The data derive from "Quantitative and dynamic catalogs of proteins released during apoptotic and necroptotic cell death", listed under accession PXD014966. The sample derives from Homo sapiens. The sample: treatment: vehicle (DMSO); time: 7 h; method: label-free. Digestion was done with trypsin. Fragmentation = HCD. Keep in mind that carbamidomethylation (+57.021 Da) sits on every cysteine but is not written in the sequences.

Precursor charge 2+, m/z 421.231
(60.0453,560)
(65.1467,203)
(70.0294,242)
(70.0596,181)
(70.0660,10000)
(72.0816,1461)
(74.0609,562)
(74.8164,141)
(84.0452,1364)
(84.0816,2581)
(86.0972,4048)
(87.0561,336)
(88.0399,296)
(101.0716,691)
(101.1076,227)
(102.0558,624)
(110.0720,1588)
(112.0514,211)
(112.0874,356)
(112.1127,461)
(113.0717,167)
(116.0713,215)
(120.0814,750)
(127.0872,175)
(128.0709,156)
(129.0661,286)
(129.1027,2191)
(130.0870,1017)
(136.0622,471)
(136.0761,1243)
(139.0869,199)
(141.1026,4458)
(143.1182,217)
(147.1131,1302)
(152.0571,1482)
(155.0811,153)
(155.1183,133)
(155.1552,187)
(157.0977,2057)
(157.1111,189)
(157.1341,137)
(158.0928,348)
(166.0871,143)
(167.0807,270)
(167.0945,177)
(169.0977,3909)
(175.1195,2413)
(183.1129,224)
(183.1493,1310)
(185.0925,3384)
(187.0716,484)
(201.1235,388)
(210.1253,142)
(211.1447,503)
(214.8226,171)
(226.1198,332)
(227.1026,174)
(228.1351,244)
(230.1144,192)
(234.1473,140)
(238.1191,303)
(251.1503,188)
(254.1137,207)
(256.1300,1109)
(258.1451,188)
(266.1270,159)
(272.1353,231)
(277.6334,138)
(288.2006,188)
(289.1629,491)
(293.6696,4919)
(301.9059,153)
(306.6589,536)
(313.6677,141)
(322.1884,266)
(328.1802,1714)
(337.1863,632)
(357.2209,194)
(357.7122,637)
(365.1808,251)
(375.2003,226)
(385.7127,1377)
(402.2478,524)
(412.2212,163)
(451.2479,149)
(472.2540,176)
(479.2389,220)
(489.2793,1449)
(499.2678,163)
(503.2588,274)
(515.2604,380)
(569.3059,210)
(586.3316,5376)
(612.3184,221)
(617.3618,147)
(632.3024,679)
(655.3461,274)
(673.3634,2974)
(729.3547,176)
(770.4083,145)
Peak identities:
- 60.0453: imm S
- 70.0660: imm P
- 86.0972: imm L/I
- 87.0561: imm N
- 112.0874: imm R-NH3
- 141.1026: a2
- 157.0977: internal PS-CO
- 158.0928: y1-NH3
- 167.0807: internal PS-H2O
- 169.0977: b2
- 175.1195: y1
- 183.1129: internal SI-H2O
- 185.0925: internal PS
- 201.1235: internal SI
- 228.1351: a3
- 238.1191: b3-H2O
- 256.1300: b3
- 272.1353: y2-NH3
- 289.1629: y2
- 293.6696: y5++
- 328.1802: y6-H2O++
- 337.1863: y6++
- 385.7127: y7++
- 402.2478: y3
- 412.2212: parent-H2O++
- 472.2540: y4-NH3
- 489.2793: y4
- 569.3059: y5-NH3
- 586.3316: y5
- 673.3634: y6
Possible sequences:
1) APSPSINR, probability 99%
Modifications: none; Elemental formula: C35H60N12O12; Theoretical neutral mass: 840.4454 Da; Share of listed intensity explained: 63%; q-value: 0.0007; From protein: Rab5 GDP/GTP exchange factor (RABGEF1, Q9UJ41)